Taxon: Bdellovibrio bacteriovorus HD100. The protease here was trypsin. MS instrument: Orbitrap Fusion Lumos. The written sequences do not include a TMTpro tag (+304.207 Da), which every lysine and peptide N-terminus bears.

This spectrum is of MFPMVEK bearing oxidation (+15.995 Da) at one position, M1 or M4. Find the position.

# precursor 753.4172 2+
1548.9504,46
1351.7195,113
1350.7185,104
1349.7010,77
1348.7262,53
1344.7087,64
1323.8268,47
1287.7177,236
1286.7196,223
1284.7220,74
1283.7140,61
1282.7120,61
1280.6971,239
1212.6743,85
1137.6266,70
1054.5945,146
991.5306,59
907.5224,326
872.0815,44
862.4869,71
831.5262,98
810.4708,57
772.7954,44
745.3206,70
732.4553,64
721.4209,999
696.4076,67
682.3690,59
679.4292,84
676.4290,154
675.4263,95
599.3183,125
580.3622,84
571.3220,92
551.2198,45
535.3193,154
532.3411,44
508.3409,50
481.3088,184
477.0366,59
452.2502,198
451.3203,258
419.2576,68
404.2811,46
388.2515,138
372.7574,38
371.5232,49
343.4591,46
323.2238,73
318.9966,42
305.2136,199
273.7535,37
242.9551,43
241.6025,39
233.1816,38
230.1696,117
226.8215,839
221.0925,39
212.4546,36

M1 accounts for b1 at 452.2502, y5 at 907.5224 and y6 at 1054.5945, which M4 cannot do. Answer: M1 (M(ox)FPMVEK).

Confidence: 99%
Peak assignments:
- 305.2136: tag ion
- 451.3203: y1
- 452.2502: b1
- 535.3193: b2-CH4SO
- 571.3220: a2
- 580.3622: y2
- 599.3183: b2
- 679.4292: y3
- 721.4209: precursor-CH4SO++
- 810.4708: y4
- 862.4869: b5-CH4SO
- 907.5224: y5
- 991.5306: b6-CH4SO
- 1054.5945: y6